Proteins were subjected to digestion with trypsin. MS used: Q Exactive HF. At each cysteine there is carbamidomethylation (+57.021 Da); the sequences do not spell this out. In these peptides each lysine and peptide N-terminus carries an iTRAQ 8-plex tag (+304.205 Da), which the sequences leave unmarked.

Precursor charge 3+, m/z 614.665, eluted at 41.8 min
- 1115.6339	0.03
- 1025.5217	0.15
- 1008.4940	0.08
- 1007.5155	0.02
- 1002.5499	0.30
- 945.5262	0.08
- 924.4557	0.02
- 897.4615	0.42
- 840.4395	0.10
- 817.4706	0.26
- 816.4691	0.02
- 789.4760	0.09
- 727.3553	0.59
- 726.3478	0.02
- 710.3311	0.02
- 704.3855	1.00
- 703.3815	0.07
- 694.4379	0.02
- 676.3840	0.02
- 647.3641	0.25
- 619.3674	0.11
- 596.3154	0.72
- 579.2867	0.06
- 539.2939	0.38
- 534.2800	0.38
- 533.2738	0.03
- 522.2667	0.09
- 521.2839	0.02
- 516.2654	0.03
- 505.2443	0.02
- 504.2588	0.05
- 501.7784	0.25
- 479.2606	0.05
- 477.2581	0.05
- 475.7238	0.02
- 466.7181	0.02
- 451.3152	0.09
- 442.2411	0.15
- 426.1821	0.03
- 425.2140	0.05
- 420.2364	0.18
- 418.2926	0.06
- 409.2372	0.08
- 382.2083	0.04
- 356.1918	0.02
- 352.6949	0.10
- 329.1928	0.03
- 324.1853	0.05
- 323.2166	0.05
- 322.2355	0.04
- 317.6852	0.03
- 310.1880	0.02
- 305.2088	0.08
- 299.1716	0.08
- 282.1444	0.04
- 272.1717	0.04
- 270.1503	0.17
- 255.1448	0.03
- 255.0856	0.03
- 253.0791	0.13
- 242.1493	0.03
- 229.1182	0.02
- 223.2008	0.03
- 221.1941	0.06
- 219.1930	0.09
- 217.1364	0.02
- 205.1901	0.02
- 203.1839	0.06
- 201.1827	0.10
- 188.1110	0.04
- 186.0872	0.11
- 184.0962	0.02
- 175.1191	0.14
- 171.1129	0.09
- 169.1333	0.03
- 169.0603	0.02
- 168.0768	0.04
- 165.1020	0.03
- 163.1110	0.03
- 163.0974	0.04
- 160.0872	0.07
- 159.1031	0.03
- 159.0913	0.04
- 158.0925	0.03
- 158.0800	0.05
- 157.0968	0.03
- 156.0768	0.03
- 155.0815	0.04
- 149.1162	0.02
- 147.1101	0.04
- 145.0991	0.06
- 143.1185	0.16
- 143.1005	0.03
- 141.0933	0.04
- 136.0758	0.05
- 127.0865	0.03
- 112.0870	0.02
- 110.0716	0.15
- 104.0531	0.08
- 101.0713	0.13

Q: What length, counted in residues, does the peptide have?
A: It contains 16 residues.

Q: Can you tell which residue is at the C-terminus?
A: R = arginine.

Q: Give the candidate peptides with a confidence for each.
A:
1) DGGIGIQGIMGPP[Oxidation]GPR (confidence 99%)

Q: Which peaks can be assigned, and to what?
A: y1 +R at 175.1191 | y2 +P at 272.1717 | y3 +G at 329.1928 | y3²⁺ at 165.1020 | y4 +P[Oxidation] at 442.2411 | y5 +P at 539.2939 | y5²⁺ at 270.1503 | y6 +G at 596.3154 | y7 +M at 727.3553 | y8 +I at 840.4395 | y9 +G at 897.4615 | y10 +Q at 1025.5217 | b1 +D at 420.2364 | b2 +G at 477.2581 | b3 +G at 534.2800 | b4 +I at 647.3641 | b5 +G at 704.3855 | b6 +I at 817.4706 | b7 +Q at 945.5262 | b8 +G at 1002.5499 | b9 +I at 1115.6339 | y1-NH3 at 158.0925 | y2-NH3 at 255.1448 | y4-NH3 at 425.2140 | y5-NH3 at 522.2667 | y6-NH3 at 579.2867 | y7-NH3 at 710.3311 | y10-NH3 at 1008.4940 | a4 at 619.3674 | a6 at 789.4760 | internal-GP-CO at 127.0865 | internal-GI-CO at 143.1185 | internal-GP at 155.0815 | internal-GI at 171.1129 | internal-QG at 186.0872 | internal-IQ at 242.1493 | internal-GIQ at 299.1716 | internal-GIQG at 356.1918 | immonium Q at 101.0713 | immonium M at 104.0531 | immonium R-NH3 at 112.0870